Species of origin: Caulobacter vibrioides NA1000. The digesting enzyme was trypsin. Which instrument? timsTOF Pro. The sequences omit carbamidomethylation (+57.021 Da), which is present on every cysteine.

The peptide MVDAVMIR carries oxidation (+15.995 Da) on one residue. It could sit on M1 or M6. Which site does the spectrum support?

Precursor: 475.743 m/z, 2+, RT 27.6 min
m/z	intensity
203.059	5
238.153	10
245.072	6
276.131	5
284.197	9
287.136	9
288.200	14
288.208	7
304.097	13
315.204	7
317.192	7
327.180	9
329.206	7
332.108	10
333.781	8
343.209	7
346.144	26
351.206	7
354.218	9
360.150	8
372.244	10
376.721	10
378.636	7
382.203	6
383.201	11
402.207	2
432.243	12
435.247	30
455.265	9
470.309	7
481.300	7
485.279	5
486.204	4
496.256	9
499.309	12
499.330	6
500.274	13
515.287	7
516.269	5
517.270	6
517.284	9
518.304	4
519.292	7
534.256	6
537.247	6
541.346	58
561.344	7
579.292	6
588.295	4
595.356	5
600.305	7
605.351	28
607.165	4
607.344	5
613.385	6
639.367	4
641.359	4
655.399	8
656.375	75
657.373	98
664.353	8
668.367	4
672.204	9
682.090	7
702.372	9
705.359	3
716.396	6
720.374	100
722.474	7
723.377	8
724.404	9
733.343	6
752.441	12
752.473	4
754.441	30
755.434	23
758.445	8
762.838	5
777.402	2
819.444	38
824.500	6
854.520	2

With the modification at M6, the peptide reads MVDAVM[Oxidation]IR. For y3 at 435.247, y6 at 720.374 and y7 at 819.444, M6 gives a match and placement on M1 gives none.

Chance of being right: 0.99
Ion assignments: 288.200 = y2, 435.247 = y3, 605.351 = y5, 720.374 = y6, 819.444 = y7, 346.144 = b3, 470.309 = y4-CH4SO, 517.284 = y4-NH3, 541.346 = y5-CH4SO, 656.375 = y6-CH4SO, 702.372 = y6-H2O